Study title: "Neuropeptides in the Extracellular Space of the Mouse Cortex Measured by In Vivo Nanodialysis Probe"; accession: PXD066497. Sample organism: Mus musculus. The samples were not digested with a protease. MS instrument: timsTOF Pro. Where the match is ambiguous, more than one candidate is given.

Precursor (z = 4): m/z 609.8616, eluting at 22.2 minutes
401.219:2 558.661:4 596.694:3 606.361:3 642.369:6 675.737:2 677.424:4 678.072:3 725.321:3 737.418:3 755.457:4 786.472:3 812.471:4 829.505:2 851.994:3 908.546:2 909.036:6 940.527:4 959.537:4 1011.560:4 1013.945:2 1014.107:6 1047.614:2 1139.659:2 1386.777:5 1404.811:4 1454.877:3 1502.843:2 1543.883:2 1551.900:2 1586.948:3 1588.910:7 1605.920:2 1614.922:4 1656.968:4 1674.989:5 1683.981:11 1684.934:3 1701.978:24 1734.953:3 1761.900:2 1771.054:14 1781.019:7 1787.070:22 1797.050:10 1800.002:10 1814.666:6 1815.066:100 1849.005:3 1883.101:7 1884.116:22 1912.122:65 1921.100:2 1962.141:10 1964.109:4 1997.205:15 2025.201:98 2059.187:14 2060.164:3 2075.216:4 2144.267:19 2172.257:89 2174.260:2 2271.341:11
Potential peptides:
- MLRQILGQAKKHPSLIPLFVF (0.99)
PTMs: none | Cleavages seen: 14 of 20 | From protein: Cytochrome c oxidase subunit NDUFA4 (Ndufa4, Q62425) | Protein positions: 1-21 | Protein's organism: Mus musculus | Measured neutral mass: 2435.417 Da | Residues whose order the peaks leave open: M1-I5, K11-H12, P13-S14
Matched peaks: 1815.066 is b16 | 2025.201 is b18 | 2172.257 is b19 | 1912.122 is b17 | 1701.978 is b15 | 1884.116 is a17 | 1787.070 is a16 | 2144.267 is a19 | 1997.205 is a18 | 2271.341 is b20 | 1683.981 is b15-H2O | 1797.050 is b16-H2O | 1588.910 is b14 | 642.369 is b5 | 1404.811 is b12 | 940.527 is b8 | 1011.560 is b9 | 812.471 is b7 | 755.457 is b6 | 1684.934 is b15-NH3 | 675.737 is b18³⁺ | 1139.659 is b10 | 2174.260 is y19-H2O